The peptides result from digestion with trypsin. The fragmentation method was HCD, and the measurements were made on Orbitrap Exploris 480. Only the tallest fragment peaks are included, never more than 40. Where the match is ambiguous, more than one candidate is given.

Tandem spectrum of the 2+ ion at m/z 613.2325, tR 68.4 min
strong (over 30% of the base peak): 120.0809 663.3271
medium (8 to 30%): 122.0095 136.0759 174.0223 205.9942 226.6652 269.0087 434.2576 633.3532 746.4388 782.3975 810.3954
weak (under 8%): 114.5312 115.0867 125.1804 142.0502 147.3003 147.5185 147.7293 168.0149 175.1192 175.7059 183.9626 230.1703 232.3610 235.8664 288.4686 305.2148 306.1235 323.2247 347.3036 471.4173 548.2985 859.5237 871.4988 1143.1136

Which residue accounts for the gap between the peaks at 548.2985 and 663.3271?
The gap equals 115.0286 and corresponds to aspartate (D), which has a residue mass of 115.0269.

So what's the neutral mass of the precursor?
(m/z − 1.00728) × 2 = 1224.450 Da.

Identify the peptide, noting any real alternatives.
1. [+304.2071]-EGGDFVC[+45.9877]C[+45.9877] (confidence 95%)

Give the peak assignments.
120.0809 → immonium F
168.0149 → y1
305.2148 → cleaved tag
434.2576 → b1
548.2985 → b3
663.3271 → b4
782.3975 → a5
810.3954 → b5

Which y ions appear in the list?
y1.